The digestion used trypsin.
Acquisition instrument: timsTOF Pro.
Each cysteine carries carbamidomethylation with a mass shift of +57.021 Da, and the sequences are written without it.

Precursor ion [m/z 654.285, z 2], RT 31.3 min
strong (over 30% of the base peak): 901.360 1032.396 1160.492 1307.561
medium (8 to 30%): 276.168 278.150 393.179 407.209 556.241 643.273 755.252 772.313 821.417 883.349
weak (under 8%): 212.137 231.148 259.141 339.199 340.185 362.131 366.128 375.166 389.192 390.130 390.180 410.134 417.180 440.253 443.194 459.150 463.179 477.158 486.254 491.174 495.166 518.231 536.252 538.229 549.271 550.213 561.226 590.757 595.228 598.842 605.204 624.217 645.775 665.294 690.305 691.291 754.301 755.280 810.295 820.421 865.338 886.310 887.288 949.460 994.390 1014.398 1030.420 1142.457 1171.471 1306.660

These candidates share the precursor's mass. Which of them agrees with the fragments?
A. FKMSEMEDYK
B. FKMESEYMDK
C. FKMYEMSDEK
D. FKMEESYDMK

D, which is FKMEESYDMK. Totals of matched b and y ions: 5 for A, 9 for B, 5 for C and 13 for D.

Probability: 99%
Assignments:
1032.396	y8
1160.492	y9
1307.561	parent
901.360	y7
772.313	y6
643.273	y5
883.349	y7-H2O
393.179	y3
407.209	b3
276.168	b2
556.241	y4
278.150	y2
390.130	int MEE
1030.420	b8
366.128	int SYD
645.775	parent-NH3++
536.252	b4
390.180	b3-NH3
665.294	b5
754.301	y6-H2O
538.229	y4-H2O
259.141	b2-NH3
375.166	y3-H2O
410.134	int YDM